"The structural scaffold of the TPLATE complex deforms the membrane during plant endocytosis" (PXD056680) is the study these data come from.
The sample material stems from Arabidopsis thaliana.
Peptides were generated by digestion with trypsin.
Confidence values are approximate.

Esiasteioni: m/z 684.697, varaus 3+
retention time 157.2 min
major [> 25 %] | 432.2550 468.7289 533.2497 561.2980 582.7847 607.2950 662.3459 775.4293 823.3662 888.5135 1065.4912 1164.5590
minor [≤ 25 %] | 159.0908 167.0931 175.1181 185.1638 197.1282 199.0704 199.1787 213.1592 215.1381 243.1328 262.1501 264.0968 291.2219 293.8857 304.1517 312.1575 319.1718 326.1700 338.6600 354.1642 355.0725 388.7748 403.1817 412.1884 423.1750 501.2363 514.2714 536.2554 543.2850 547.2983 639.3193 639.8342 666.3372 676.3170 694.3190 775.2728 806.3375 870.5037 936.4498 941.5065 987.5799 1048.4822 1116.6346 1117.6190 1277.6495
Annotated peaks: a1 at 167.0931, y1 at 175.1181, VL-CO internal at 185.1638, LT-H2O internal at 197.1282, VL internal at 213.1592, LT internal at 215.1381, EL internal at 243.1328, y2 at 262.1501, b5++ at 304.1517, y3 at 319.1718, b6-H2O++ at 338.6600, b7-H2O++ at 403.1817, b7++ at 412.1884, b3 at 423.1750, y4 at 432.2550, b8++ at 468.7289, b9++ at 533.2497, b4 at 536.2554, y5-H2O at 543.2850, y5 at 561.2980, b10++ at 582.7847, b5 at 607.2950, b11++ at 639.3193, y6 at 662.3459, b6-H2O at 676.3170, b6 at 694.3190, y7 at 775.4293, b7-NH3 at 806.3375, b7 at 823.3662, y8-H2O at 870.5037, y8 at 888.5135, b8 at 936.4498, y9 at 987.5799, b9 at 1065.4912, b10 at 1164.5590, b11 at 1277.6495
Sequence: H(+57.02)NNLASELEVLLTEIGSR
P(correct): 60%
Competing matches: (+57.02)-HNNLASELEVLLTEIGSR 10%
The fragments leave the site open.